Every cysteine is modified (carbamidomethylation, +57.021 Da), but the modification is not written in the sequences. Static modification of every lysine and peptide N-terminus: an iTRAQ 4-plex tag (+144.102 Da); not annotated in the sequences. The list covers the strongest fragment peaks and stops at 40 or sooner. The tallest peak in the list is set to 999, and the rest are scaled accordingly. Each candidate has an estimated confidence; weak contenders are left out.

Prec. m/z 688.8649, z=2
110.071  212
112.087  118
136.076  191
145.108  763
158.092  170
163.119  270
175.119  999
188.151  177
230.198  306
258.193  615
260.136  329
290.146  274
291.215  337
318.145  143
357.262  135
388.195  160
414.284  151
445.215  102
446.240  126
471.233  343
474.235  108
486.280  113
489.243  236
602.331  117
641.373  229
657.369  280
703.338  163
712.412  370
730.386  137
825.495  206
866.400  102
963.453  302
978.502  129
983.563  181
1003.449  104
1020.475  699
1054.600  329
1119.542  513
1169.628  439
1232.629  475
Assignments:
y1	175.12
whole tag	145.11
y9	1020.48
b1	258.19
y10	1119.54
a1	230.20
y8	963.45
y2	290.15
imm(Y)	136.08
y1-NH3	158.09
y6	703.34
b3	414.28
int(GPY)	318.15
b2	357.26
imm(R-NH3)	112.09
y9-NH3	1003.45
y7	866.40
Assignment: LVGPYGVQEDR
How sure: firm, 99%
Alternative assignments: none in contention
Precursor error: -4.7 ppm; Explained intensity: 52%; Backbone bonds with an ion: 7 of 10; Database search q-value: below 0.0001; Order not fixed by the main ion series: G6-E9

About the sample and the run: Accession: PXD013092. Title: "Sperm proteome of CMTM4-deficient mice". Taxon: Mus musculus. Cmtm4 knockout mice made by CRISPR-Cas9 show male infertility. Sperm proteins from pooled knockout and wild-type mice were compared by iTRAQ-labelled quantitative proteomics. Recorded for this sample: material: sperm; itraq mix: Cmtm4 knockout and wild type. The protease used was trypsin. Spectra were acquired on Q Exactive.